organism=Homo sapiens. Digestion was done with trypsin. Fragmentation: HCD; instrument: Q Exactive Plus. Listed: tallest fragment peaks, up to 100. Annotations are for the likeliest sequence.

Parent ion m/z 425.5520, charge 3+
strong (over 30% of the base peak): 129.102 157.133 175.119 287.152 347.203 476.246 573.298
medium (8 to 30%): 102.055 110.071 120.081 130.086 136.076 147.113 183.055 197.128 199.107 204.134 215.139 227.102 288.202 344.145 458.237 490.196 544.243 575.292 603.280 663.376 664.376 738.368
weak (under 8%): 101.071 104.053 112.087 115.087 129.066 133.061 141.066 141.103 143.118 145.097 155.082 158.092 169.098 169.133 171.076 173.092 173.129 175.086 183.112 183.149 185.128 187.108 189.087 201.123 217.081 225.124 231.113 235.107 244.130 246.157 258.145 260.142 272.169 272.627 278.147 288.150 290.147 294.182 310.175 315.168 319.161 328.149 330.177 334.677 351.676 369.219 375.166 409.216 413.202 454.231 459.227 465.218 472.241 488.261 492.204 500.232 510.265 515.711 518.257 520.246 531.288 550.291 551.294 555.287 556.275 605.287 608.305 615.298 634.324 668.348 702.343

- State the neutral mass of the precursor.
  That works out to 1273.634 Da: (m/z − 1.00728) × 3.

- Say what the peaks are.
  y1 175.119
y2 246.157
y3 347.203
y4 476.246
y5 573.298
y5^2+ 287.152
b2 260.142
b3 375.166
b4 490.196
b5 603.280
b6 702.343
b6^2+ 351.676
y1-NH3 158.092
y3-NH3 330.177
y4-H2O 458.237
y5-H2O 555.287
y5-NH3 556.275
y5-H2O^2+ 278.147
internal-PET 328.149
internal-DDL 344.145
internal-KDDL 472.241
immonium E 102.055
immonium M 104.053
immonium R-NH3 112.087

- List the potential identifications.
  MKDDLVPETAR - confident

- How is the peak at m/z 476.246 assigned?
  The peak at m/z 476.246 comes from y4, that is, the last 4 residues (ETAR), charge 1+.